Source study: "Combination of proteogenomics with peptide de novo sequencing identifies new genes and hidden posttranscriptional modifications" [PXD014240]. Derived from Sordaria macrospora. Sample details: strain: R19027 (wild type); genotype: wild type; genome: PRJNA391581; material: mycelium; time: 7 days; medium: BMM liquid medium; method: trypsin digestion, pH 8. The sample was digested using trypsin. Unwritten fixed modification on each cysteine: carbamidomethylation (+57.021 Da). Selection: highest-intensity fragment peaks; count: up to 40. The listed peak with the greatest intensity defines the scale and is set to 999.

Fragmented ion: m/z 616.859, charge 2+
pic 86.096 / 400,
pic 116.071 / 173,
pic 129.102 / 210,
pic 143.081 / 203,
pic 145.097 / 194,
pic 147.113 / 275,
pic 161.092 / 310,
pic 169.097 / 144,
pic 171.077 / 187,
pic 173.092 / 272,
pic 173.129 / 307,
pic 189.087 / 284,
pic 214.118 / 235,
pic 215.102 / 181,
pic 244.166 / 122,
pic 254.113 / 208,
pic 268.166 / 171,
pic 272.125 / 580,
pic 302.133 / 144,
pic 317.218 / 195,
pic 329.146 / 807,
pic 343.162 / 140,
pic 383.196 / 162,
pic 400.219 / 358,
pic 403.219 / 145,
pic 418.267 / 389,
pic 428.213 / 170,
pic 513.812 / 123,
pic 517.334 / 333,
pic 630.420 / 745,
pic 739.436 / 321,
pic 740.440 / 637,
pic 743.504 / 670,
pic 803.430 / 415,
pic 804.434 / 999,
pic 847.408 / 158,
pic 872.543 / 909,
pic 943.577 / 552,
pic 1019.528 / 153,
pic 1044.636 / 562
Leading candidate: STTAEILVTGIK 99%
Modified residues: none
Calculated monoisotopic mass: 1231.7024 Da
Matched intensity: 55%
Protein: ATP synthase subunit beta (SMACR_04164, A0A8S8ZKG8)
Residues: 166-177
Species: Sordaria macrospora
Precursor neutral mass: 1231.703 Da
Stretches of unproven order: S1-T2, G10-I11
Peak assignments:
mz,ion
872.54,y8
630.42,y6
743.50,y7
272.13,b3-H2O
1044.64,y10
943.58,y9
86.10,imm L/I
418.27,y4
517.33,y5
161.09,a2
189.09,b2
147.11,y1
173.09,internal TA
129.10,y1-H2O
317.22,y3
145.10,internal TA-CO
171.08,b2-H2O
302.13,internal TAE
343.16,b4-H2O
513.81,y10-H2O^2